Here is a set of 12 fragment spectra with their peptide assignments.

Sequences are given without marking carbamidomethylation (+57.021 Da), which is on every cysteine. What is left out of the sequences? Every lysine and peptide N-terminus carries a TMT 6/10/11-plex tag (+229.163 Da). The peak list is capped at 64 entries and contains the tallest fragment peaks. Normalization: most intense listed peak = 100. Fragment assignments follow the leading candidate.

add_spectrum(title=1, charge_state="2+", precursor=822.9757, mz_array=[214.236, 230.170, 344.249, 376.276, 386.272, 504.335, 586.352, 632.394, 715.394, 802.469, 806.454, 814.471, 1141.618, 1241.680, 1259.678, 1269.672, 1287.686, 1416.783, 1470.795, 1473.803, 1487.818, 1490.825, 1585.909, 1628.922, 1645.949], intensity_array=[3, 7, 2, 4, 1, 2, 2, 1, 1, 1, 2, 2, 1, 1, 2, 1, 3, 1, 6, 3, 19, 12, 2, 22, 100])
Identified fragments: y1 at 376.276 | y2 at 504.335 | y3 at 632.394 | y9 at 1259.678 | b1 at 386.272 | b3 at 586.352 | b4 at 715.394 | b8 at 1141.618 | b9 at 1269.672 | y9-H2O at 1241.680 | prec-NH3++ at 814.471 | whole tag at 230.170
Call: RAEENALQQK
ID confidence: probable, 90%
Source protein: Desmoplakin (DSP, P15924); Precursor neutral mass: 1643.937 Da; Stretches of unproven order: A2-E3, N5-L7

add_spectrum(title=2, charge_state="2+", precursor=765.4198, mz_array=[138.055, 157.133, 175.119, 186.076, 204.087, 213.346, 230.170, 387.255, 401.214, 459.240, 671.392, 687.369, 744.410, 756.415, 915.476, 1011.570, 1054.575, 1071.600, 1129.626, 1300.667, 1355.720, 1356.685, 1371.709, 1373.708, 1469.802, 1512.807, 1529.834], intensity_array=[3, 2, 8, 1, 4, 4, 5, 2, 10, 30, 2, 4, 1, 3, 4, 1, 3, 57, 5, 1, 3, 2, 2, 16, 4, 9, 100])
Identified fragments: y1 at 175.119 | y3 at 401.214 | y7 at 1071.600 | b3 at 459.240 | b7 at 1129.626 | b9 at 1355.720 | y7-NH3 at 1054.575 | prec-H2O++ at 756.415 | prec at 1529.834 | int PSKE at 671.392 | whole tag at 230.170
Call: GGDPSKEPER
ID confidence: probable, 90%
Source protein: NADH dehydrogenase [ubiquinone] 1 beta subcomplex subunit 8, mitochondrial (NDUFB8, O95169); Precursor neutral mass: 1528.825 Da; Stretches of unproven order: G1-D3, P4-E7, P8-E9

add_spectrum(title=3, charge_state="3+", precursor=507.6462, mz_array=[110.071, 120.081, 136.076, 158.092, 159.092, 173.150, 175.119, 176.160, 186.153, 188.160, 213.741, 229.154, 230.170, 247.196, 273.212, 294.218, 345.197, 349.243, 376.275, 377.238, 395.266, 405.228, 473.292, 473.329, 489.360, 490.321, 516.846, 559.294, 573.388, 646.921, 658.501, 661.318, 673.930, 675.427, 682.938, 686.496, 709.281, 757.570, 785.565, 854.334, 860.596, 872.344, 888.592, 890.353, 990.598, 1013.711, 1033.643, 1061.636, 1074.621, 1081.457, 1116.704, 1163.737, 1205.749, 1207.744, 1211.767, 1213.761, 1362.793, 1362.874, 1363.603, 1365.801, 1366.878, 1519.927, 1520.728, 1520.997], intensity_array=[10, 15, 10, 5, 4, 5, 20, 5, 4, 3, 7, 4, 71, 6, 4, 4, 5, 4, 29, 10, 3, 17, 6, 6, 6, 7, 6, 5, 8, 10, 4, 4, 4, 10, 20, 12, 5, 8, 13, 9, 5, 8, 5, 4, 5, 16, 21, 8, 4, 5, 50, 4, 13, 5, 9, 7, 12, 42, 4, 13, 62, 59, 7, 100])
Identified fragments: y1 at 175.119 | y3 at 405.228 | b1++ at 294.218 | b3++ at 395.266 | b4 at 888.592 | b6 at 1116.704 | y1-NH3 at 158.092 | a4 at 860.596 | whole tag at 230.170
Call: KTTVLDVMR
ID confidence: probable, 90%
Precursor neutral mass: 1519.917 Da; Stretches of unproven order: L5-D6, V7-M8

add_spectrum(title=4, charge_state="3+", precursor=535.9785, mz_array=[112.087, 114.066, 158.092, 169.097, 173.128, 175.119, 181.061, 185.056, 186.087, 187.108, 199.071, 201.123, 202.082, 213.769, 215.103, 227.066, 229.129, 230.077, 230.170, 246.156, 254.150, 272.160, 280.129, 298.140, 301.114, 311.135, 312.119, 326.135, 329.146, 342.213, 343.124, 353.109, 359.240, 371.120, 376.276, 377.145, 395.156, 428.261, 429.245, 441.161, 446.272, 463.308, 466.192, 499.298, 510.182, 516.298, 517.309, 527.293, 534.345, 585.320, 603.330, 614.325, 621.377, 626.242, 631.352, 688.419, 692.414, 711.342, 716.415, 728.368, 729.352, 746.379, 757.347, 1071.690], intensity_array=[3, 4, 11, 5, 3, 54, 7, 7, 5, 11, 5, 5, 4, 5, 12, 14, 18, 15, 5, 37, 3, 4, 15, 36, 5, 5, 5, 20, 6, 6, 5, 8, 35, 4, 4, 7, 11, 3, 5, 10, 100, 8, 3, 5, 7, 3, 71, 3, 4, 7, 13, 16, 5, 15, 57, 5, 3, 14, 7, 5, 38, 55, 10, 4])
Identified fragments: y1 at 376.276 | y2 at 463.308 | y3 at 534.345 | y4 at 621.377 | y5 at 692.414 | b3 at 516.298 | b4 at 603.330 | b5 at 716.415 | b4-H2O at 585.320 | a5 at 688.419 | whole tag at 230.170
Call: GTQSLPTASASK
ID confidence: probable, 90%
Source protein: Lipid droplet-regulating VLDL assembly factor AUP1 (AUP1, Q9Y679); Precursor neutral mass: 1604.914 Da; Stretches of unproven order: G1-Q3, P6-T7

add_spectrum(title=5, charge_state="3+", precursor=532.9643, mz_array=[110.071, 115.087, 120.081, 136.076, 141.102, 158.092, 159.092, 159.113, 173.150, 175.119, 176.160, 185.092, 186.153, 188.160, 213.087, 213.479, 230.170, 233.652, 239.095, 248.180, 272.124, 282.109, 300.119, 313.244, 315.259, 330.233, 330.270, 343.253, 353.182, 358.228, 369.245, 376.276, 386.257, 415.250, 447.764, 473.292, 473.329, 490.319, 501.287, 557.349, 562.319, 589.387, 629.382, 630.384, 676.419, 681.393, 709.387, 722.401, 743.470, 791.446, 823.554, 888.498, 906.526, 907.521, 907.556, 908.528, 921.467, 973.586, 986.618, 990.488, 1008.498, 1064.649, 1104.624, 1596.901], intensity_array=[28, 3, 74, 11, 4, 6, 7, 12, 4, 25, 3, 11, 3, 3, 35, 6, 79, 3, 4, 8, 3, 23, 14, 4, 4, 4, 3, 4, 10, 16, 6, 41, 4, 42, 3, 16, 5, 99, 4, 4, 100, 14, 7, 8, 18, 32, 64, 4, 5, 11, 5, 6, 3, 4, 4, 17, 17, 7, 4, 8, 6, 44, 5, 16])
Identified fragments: y1 at 376.276 | y2 at 490.319 | y3 at 589.387 | y4 at 676.419 | y5 at 791.446 | y6 at 888.498 | b1 at 358.228 | b2 at 415.250 | b3 at 562.319 | b4 at 709.387 | b6 at 921.467 | b7 at 1008.498 | y2-NH3 at 473.292 | b7-H2O at 990.488 | a1 at 330.233 | a4 at 681.393 | int PD-CO at 185.092 | int PD at 213.087 | int PDS-H2O at 282.109 | int PDS at 300.119 | Imm-F at 120.081 | whole tag at 230.170
Call: QGFFPDSVNK
ID confidence: confident, 99%
Source protein: Apolipoprotein B-100 (APOB, P04114); Precursor neutral mass: 1595.871 Da; Stretches of unproven order: none

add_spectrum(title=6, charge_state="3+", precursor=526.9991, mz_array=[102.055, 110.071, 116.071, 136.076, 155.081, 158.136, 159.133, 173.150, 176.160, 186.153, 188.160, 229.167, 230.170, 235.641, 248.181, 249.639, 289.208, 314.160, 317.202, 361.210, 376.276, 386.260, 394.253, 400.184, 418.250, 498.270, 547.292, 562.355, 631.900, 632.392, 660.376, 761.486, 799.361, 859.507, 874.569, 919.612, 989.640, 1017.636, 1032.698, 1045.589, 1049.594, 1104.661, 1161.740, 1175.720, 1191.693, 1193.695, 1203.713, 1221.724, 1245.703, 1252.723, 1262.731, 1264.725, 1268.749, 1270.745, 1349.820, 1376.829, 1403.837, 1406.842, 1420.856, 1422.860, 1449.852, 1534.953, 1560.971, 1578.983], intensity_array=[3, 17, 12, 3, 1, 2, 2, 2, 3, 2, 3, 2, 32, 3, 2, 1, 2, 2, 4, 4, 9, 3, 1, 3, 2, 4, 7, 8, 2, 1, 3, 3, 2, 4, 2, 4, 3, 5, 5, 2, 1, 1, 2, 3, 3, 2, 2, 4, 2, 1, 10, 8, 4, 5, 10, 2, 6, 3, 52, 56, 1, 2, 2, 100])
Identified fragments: y1 at 376.276 | y2 at 562.355 | y3 at 919.612 | y4 at 1032.698 | y5 at 1161.740 | y6++ at 631.900 | b1 at 317.202 | b2 at 418.250 | b3 at 547.292 | b4 at 660.376 | b5 at 1017.636 | b6 at 1203.713 | a1 at 289.208 | a5 at 989.640 | a6 at 1175.720 | prec at 1578.983 | Imm-E at 102.055 | whole tag at 230.170
Call: STEIKWK
ID confidence: probable, 90%
Source protein: Protein SET (SET, Q01105); Precursor neutral mass: 1577.975 Da; Stretches of unproven order: none

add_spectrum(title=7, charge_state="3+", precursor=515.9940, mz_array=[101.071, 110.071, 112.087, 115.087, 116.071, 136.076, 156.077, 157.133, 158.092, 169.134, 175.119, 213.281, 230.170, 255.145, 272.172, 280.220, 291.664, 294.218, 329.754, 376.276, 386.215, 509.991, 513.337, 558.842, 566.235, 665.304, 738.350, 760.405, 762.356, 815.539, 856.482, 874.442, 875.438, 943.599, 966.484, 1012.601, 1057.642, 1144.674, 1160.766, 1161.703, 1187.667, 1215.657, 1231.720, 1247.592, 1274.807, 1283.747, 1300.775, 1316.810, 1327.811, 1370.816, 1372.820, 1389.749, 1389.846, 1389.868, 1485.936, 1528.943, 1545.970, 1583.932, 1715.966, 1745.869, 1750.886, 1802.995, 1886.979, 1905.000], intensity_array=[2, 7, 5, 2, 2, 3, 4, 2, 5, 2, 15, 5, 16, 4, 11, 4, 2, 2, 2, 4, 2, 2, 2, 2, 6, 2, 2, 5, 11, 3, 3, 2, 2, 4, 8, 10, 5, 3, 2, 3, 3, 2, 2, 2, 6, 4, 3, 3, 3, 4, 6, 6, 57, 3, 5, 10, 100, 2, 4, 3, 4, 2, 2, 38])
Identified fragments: y1 at 175.119 | y2 at 272.172 | y3 at 386.215 | b1++ at 294.218 | b4 at 1160.766 | b5 at 1274.807 | y1-NH3 at 158.092 | y2-NH3 at 255.145 | prec-H2O+++ at 509.991 | prec at 1545.970 | Imm-R-NH3 at 112.087 | whole tag at 230.170
Call: KSKENPR
ID confidence: probable, 90%
Source protein: Transgelin-2 (TAGLN2, P37802); Precursor neutral mass: 1544.960 Da; Stretches of unproven order: S2-E4

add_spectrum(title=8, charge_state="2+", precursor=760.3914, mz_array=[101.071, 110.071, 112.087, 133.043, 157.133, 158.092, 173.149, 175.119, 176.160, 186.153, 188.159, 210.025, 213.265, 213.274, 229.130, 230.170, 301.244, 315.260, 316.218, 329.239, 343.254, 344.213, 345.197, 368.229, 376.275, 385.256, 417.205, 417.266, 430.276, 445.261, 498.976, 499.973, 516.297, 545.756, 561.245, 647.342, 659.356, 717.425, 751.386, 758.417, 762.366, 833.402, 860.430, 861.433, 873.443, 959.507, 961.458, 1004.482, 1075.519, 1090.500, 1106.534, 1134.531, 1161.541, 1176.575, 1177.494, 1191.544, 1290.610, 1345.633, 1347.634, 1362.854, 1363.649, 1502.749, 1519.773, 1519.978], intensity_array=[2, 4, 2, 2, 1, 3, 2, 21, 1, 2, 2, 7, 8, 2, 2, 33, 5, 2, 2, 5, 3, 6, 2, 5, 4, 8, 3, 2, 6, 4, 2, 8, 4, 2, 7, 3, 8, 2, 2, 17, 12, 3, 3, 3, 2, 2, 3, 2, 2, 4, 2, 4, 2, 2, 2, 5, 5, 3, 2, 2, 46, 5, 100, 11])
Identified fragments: y1 at 175.119 | y4 at 430.276 | y7 at 758.417 | y8 at 873.443 | y9 at 1004.482 | y10 at 1075.519 | y11 at 1176.575 | b1 at 344.213 | b2 at 445.261 | b3 at 516.297 | b4 at 647.342 | b5 at 762.366 | b6 at 833.402 | b7 at 961.458 | b8 at 1090.500 | b9 at 1161.541 | y1-NH3 at 158.092 | y2-NH3 at 229.130 | a1 at 316.218 | a2 at 417.266 | prec-H2O++ at 751.386 | prec at 1519.773 | Imm-Q at 101.071 | Imm-R-NH3 at 112.087 | whole tag at 230.170
Call: NTAMDAQEALAR
ID confidence: confident, 99%
Source protein: Arginine/serine-rich coiled-coil protein 2 (RSRC2, Q7L4I2); Precursor neutral mass: 1518.768 Da; Stretches of unproven order: L10-A11

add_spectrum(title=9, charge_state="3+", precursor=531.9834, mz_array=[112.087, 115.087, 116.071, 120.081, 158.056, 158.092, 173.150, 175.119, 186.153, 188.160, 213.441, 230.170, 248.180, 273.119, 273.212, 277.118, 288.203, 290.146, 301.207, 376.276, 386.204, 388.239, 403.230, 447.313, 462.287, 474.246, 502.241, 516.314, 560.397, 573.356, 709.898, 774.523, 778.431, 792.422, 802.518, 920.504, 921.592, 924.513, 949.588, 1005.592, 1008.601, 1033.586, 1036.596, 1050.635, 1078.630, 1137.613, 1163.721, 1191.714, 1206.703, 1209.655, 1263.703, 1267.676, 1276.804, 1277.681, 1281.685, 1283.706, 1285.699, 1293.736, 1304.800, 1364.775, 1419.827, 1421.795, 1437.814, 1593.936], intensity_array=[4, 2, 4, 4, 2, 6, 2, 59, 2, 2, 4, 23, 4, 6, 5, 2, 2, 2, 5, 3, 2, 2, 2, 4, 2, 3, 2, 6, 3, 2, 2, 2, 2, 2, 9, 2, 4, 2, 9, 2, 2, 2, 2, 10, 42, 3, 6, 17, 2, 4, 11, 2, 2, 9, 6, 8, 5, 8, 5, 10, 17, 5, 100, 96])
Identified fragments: y1 at 175.119 | y2 at 290.146 | y3 at 403.230 | y4 at 516.314 | y6 at 792.422 | y8 at 1206.703 | y9 at 1293.736 | b1 at 301.207 | b2 at 388.239 | b4 at 802.518 | b5 at 949.588 | b6 at 1078.630 | b7 at 1191.714 | b8 at 1304.800 | b9 at 1419.827 | y1-NH3 at 158.092 | y2-NH3 at 273.119 | y3-NH3 at 386.204 | a1 at 273.212 | a4 at 774.523 | a5 at 921.592 | a6 at 1050.635 | a7 at 1163.721 | a8 at 1276.804 | prec at 1593.936 | Imm-R-NH3 at 112.087 | Imm-F at 120.081 | whole tag at 230.170
Call: ASGKFELLDR
ID confidence: confident, 99%
Precursor neutral mass: 1592.928 Da; Stretches of unproven order: G3-K4

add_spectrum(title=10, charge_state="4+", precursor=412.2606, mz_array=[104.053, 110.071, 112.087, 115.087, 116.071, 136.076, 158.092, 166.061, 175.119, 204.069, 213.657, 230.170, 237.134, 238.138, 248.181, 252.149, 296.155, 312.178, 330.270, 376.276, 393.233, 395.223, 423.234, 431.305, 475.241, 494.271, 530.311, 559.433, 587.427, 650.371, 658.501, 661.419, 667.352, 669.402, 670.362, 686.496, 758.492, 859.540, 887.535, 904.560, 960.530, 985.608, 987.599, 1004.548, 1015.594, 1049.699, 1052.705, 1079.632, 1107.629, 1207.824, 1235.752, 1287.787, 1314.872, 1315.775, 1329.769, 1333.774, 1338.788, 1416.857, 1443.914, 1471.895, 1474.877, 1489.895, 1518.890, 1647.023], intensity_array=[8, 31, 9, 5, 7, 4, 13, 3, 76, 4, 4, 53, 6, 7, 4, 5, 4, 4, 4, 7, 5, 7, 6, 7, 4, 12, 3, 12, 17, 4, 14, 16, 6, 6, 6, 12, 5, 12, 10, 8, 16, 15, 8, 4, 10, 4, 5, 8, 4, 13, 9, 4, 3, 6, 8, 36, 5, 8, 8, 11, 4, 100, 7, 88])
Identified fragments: y1 at 175.119 | y3 at 661.419 | y6 at 960.530 | b1 at 587.427 | b2 at 686.496 | b5 at 985.608 | b7 at 1471.895 | y1-NH3 at 158.092 | y5-H2O++ at 423.234 | a1 at 559.433 | a2 at 658.501 | a7 at 1443.914 | Imm-R-NH3 at 112.087 | whole tag at 230.170
Call: KVPSDKER
ID confidence: probable, 95%
Source protein: F-actin-uncapping protein LRRC16A (CARMIL1, Q5VZK9); Precursor neutral mass: 1645.013 Da; Stretches of unproven order: P3-D5, K6-E7

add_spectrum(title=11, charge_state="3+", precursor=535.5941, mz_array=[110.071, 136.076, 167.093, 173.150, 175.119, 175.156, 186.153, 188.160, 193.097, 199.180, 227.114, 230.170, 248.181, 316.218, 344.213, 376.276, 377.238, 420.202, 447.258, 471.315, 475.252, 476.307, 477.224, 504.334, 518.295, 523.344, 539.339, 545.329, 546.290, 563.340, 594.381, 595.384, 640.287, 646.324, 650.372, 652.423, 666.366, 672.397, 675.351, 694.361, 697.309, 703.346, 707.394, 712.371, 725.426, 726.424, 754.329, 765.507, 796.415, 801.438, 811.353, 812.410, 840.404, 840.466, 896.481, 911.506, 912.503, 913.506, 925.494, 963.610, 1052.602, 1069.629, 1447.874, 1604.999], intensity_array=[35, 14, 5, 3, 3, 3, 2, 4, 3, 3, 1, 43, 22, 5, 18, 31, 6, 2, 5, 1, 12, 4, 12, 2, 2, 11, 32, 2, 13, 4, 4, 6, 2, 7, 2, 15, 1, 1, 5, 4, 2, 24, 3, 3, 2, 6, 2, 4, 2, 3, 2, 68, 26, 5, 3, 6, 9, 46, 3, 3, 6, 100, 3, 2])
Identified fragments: y1 at 175.119 | y4 at 420.202 | y5 at 477.224 | y6 at 640.287 | y7 at 697.309 | y8 at 754.329 | y9 at 811.353 | b1 at 377.238 | b2 at 476.307 | b3 at 563.340 | b4 at 650.372 | b5 at 707.394 | b3-H2O at 545.329 | Imm-Y at 136.076 | whole tag at 230.170
Call: FVSSGSGGGYGGGMR
ID confidence: probable, 90%
Source protein: Keratin, type I cytoskeletal 15 (KRT15, P19012); Precursor neutral mass: 1603.760 Da; Stretches of unproven order: G12-M14

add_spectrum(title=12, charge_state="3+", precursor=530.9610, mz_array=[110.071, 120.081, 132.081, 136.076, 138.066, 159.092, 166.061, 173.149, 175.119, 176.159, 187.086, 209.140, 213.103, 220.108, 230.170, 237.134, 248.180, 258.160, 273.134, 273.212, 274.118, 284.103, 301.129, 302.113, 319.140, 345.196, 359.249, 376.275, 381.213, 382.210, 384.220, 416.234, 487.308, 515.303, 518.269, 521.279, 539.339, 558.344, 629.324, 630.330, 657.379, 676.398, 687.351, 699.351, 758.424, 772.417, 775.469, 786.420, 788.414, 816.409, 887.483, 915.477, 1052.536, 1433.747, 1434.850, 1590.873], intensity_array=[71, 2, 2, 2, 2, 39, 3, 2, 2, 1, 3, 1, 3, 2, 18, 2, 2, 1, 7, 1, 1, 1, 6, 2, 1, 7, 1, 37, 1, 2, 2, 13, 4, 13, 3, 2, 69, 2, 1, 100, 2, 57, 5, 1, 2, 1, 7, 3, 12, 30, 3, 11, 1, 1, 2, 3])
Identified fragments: y1 at 376.275 | y2 at 539.339 | y3 at 676.398 | y4 at 775.469 | b1 at 345.196 | b2 at 416.234 | b3 at 515.303 | b4 at 630.330 | b5 at 816.409 | b6 at 915.477 | b7 at 1052.536 | y1-NH3 at 359.249 | a3 at 487.308 | a5 at 788.414 | a6 at 887.483 | prec at 1590.873 | int VH-CO at 209.140 | int VH at 237.134 | int HY-CO at 273.134 | int DW-CO at 274.118 | int HY at 301.129 | int DW at 302.113 | Imm-H at 110.071 | Imm-Y at 136.076 | Imm-W at 159.092 | whole tag at 230.170
Call: DAVDWVHYK
ID confidence: confident, 99%
Source protein: Cytosolic purine 5'-nucleotidase (NT5C2, P49902); Precursor neutral mass: 1589.861 Da; Stretches of unproven order: none

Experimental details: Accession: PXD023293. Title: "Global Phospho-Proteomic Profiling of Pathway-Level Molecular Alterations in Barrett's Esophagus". Sampled organism(s): Homo sapiens. The digest was prepared with trypsin. Spectrometer: Q Exactive HF-X. The peak lists were processed by MaxQuant, which moves fragments of known charge to their 1+ m/z.